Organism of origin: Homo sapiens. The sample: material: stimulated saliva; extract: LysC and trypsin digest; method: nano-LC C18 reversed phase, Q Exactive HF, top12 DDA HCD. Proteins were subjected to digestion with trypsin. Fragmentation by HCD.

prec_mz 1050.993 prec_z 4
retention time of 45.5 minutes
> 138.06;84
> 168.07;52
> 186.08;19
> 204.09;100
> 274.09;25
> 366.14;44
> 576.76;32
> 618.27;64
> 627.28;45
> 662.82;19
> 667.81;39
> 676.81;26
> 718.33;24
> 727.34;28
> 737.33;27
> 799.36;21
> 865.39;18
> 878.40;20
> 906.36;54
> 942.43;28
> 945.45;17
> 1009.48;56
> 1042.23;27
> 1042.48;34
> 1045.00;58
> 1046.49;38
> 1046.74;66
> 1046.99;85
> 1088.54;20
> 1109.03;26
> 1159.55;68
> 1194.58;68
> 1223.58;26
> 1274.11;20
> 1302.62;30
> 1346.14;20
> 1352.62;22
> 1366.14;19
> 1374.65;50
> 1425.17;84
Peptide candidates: {"EQDRAHQTGETVTGSGTQTQAGATQTVEQDSSHQTGRTSK": "high"}
Modified residues: none
Molecular formula: C165H270N58O71
Intensity explained: 67%
Protein's organism: Homo sapiens
Neutral mass: 4199.943 Da
Order not fixed by the main ion series: E1-H6, T8-E10, G22-A23, T24-D30, S31-K40
Fragment assignments: y(10) 1088.54, y(17)^2 945.45, y(19)^2 +GA 1009.48, y(20)^2 +A 1045.00, y(21)^2 +Q 1109.03, y(22)^2 +T 1159.55, y(23)^2 +Q 1223.58, y(24)^2 +T 1274.11, y(25)^2 +G 1302.62, y(26)^2 +S 1346.14, y(27)^2 +G 1374.65, y(28)^2 +T 1425.17, b(6) 737.33, b(7) +Q 865.39, b(10)^2 +TGE 576.76, b(11)^2 +T 627.28, b(12) +V 1352.62, b(12)^2 676.81, b(13)^2 +T 727.34, b(15)^2 +GS 799.36, b(17)^2 +GT 878.40, b(18)^2 +Q 942.43, y(27)-NH3^2 1366.14, b(11)-H2O^2 618.27, b(12)-H2O^2 667.81, b(13)-H2O^2 718.33, p-H2O^4 1046.49, p-NH3^4 1046.74, p-NH3^4 13C 1046.99